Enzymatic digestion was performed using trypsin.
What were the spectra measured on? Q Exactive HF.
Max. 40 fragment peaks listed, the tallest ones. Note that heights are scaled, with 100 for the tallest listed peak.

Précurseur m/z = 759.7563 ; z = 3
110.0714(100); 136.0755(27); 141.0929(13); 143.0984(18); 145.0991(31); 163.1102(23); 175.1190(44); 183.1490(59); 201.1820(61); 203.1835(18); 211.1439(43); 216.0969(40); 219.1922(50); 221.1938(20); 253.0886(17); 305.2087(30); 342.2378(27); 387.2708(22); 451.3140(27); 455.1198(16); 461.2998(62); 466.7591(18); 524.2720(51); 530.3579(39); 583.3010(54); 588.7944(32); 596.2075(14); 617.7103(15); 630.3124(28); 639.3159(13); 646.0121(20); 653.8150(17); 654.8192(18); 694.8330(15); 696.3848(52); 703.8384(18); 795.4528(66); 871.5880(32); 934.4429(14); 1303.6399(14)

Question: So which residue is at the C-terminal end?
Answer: L/I = leucine or isoleucine.

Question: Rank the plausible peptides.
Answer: (+304.21)-YDLVHDETEPK(+304.21)PIL [high, 99%]

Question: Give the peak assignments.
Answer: 110.0714: H immonium, 136.0755: Y immonium, 183.1490: PI-CO internal, 211.1439: PI internal, 342.2378: y3+, 466.7591: b5++, 524.2720: b6++, 530.3579: PK(+304.21) internal, 583.3010: b2+, 588.7944: b7++, 630.3124: b8-H2O++, 639.3159: b8++, 694.8330: b9-H2O++, 696.3848: b3+, 703.8384: b9++, 795.4528: b4+, 871.5880: y5+

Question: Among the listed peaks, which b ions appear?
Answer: b2, b3, b4, b5, b6, b7, b8 and b9.

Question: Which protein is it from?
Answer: Putative hemocyte protein-glutamine gamma-glutamyltransferase (C7M84_020447, A0A3R7PCW4), residues 100 to 113.

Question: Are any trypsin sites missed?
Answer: Missed cleavages: none.

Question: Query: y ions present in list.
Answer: y3 and y5.